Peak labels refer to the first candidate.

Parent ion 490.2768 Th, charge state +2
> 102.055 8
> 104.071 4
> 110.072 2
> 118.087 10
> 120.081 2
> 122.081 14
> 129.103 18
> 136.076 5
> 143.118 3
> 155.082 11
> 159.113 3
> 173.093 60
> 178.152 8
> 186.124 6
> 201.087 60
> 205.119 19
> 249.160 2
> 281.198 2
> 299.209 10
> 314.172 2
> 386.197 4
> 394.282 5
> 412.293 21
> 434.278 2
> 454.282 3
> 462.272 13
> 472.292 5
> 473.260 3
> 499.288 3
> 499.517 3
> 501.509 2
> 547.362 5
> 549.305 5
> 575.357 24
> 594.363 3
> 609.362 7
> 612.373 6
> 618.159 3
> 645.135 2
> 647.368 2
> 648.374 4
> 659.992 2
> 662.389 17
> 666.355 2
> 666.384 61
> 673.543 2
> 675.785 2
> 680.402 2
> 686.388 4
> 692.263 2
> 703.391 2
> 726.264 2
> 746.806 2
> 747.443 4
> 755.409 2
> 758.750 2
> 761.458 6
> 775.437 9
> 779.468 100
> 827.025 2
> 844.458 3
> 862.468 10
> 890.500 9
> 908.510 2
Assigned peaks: 102.055 -> imm E; 118.087 -> y1; 136.076 -> imm Y; 173.093 -> a2; 186.124 -> internal-GK; 201.087 -> b2; 205.119 -> y2; 299.209 -> internal-LGK; 314.172 -> b3; 412.293 -> internal-LGKL; 462.272 -> internal-GKLY; 499.288 -> b5; 594.363 -> b6-H2O; 609.362 -> y5; 612.373 -> b6; 648.374 -> y6-H2O; 666.384 -> y6; 747.443 -> a7; 761.458 -> y7-H2O; 775.437 -> b7; 779.468 -> y7; 844.458 -> b8-H2O; 862.468 -> b8; 890.500 -> y8-H2O; 908.510 -> y8
Top candidate: AELGKLYSV
Assignment confidence: 99%
Also possible: none in contention
Modified residues: none; Chemical formula: C45H74N10O14; Error: +0.5 ppm; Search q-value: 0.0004; Order not shown by the fragments: none

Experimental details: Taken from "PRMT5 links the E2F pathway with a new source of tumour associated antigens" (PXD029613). Sample: Homo sapiens. Sample details: strain: HCT116; material: colon cancer cells. A protease was not used on the sample before the peptides were measured. The mass spectrometer used for acquisition was Orbitrap Fusion Lumos.